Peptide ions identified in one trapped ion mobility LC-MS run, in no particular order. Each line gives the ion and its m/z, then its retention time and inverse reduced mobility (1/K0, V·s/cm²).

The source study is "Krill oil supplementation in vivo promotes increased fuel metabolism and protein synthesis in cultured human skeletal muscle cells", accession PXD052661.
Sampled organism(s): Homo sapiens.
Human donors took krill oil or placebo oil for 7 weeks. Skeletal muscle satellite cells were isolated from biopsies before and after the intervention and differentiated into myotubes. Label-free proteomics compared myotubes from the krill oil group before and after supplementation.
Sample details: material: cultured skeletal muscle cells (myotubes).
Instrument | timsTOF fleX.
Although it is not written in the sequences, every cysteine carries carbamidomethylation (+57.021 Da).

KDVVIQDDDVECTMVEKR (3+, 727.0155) RT 19.9 min; 1/K0 = 0.858
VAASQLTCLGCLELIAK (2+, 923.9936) RT 44.4 min; 1/K0 = 1.034
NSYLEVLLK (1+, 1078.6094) RT 37.1 min; 1/K0 = 1.272
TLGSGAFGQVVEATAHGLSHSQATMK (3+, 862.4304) RT 34.6 min; 1/K0 = 1.011
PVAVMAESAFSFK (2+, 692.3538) RT 35.5 min; 1/K0 = 0.894
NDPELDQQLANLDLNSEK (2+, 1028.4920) RT 34.4 min; 1/K0 = 1.046
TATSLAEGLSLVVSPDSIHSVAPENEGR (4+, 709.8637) RT 43.3 min; 1/K0 = 0.883
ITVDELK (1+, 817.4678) RT 17.6 min; 1/K0 = 1.204
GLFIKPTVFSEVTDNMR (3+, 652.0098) RT 40.7 min; 1/K0 = 0.858
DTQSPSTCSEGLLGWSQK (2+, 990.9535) RT 30.9 min; 1/K0 = 1.023
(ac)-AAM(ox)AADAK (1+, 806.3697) RT 13.0 min; 1/K0 = 1.182
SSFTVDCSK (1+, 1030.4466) RT 11.5 min; 1/K0 = 1.265
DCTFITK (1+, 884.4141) RT 15.3 min; 1/K0 = 1.223
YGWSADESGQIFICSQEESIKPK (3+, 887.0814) RT 33.6 min; 1/K0 = 0.975
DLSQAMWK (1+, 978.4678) RT 25.2 min; 1/K0 = 1.270
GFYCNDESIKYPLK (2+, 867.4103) RT 24.4 min; 1/K0 = 1.001
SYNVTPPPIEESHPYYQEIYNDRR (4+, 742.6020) RT 28.4 min; 1/K0 = 0.877
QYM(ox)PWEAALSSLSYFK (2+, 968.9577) RT 55.3 min; 1/K0 = 1.025
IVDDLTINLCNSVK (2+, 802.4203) RT 34.7 min; 1/K0 = 0.947
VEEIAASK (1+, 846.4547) RT 8.3 min; 1/K0 = 1.202
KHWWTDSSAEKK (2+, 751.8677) RT 8.0 min; 1/K0 = 0.911
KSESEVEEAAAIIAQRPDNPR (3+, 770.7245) RT 25.9 min; 1/K0 = 0.939
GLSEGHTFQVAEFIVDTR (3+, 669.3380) RT 38.3 min; 1/K0 = 0.865
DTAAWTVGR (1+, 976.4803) RT 18.2 min; 1/K0 = 1.274
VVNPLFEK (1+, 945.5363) RT 23.4 min; 1/K0 = 1.265
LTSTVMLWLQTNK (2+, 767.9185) RT 40.9 min; 1/K0 = 0.925
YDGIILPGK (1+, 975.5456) RT 25.6 min; 1/K0 = 1.272
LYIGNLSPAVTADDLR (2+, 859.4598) RT 38.5 min; 1/K0 = 1.005
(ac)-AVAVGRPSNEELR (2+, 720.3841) RT 19.4 min; 1/K0 = 0.907
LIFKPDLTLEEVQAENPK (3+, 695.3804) RT 36.5 min; 1/K0 = 0.907
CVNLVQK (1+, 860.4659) RT 11.1 min; 1/K0 = 1.230
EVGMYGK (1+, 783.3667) RT 9.6 min; 1/K0 = 1.150
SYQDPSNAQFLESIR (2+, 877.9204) RT 31.0 min; 1/K0 = 0.978
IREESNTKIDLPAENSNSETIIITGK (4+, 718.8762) RT 27.0 min; 1/K0 = 0.874
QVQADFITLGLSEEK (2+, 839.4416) RT 38.7 min; 1/K0 = 0.969
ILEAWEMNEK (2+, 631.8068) RT 26.6 min; 1/K0 = 0.856
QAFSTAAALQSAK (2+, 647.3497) RT 19.9 min; 1/K0 = 0.870
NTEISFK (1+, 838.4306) RT 14.6 min; 1/K0 = 1.218
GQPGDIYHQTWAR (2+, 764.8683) RT 18.6 min; 1/K0 = 0.936
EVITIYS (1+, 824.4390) RT 28.7 min; 1/K0 = 1.193
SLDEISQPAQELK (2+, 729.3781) RT 24.0 min; 1/K0 = 0.901
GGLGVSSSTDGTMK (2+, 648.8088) RT 14.3 min; 1/K0 = 0.854
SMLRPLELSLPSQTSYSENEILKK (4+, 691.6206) RT 37.0 min; 1/K0 = 0.868
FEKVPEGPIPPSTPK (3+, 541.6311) RT 20.7 min; 1/K0 = 0.858
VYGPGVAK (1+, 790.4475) RT 9.6 min; 1/K0 = 1.176
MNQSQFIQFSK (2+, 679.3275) RT 25.5 min; 1/K0 = 0.867
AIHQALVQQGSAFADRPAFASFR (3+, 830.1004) RT 29.6 min; 1/K0 = 0.989
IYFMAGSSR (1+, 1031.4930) RT 21.5 min; 1/K0 = 1.275
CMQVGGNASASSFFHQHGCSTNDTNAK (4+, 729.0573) RT 19.2 min; 1/K0 = 0.859
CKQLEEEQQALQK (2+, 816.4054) RT 11.4 min; 1/K0 = 0.956
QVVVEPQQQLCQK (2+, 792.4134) RT 18.1 min; 1/K0 = 0.936
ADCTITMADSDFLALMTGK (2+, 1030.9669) RT 55.3 min; 1/K0 = 1.065